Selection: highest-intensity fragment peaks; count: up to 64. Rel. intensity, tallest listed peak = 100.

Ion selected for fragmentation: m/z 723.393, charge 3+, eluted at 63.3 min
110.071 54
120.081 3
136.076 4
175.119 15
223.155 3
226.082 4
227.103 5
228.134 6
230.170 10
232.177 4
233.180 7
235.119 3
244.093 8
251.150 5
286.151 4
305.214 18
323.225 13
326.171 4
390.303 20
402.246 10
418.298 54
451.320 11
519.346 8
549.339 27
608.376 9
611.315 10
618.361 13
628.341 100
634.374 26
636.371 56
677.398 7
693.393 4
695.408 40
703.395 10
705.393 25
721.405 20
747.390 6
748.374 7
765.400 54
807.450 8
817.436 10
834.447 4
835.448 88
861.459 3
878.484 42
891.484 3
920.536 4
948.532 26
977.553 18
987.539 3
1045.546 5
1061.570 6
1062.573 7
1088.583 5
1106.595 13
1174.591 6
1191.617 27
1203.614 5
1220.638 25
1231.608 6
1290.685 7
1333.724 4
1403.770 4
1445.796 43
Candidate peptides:
* (+304.21)-ITDSNINEVLHPEVQR (very high)
Theoretical neutral mass: 2167.1558 Da
Share of listed intensity explained: 72%
Cleavages seen: 13 of 15
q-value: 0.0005
Fragment ions: y1 175.119, y3 402.246, y5 628.341, y6 765.400, y7 878.484, y8 977.553, y9 1106.595, y10 1220.638, y11 1333.724, b1 418.298, b2 519.346, b3 634.374, b4 721.405, b5 835.448, b6 948.532, b7 1062.573, b8 1191.617, b9 1290.685, b10 1403.770, y2-NH3 286.151, y5-NH3 611.315, y6-H2O 747.390, y6-NH3 748.374, y7-NH3 861.459, y9-H2O 1088.583, y10-NH3 1203.614, b4-H2O 703.395, b5-H2O 817.436, b7-NH3 1045.546, b8-NH3 1174.591, a1 390.303, a5 807.450, a6 920.536, int. LH-CO 223.155, int. NE-H2O 226.082, int. PE 227.103, int. NI 228.134, int. HP 235.119, int. NE 244.093, int. LH 251.150, int. PEV 326.171, imm(H) 110.071, tag ion 305.214

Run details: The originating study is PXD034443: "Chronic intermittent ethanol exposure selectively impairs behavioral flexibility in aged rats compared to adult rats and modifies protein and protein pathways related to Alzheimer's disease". Species sampled: Rattus norvegicus. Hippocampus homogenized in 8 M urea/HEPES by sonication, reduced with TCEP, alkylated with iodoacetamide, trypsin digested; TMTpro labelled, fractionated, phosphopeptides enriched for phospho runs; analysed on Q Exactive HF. The sample: material: hippocampus; time: aged (70 weeks old at start); tmt mix: ethanol gavage and water gavage rats; fraction: 19. The peptides come from proteins digested with trypsin. Instrument for these spectra: Q Exactive HF.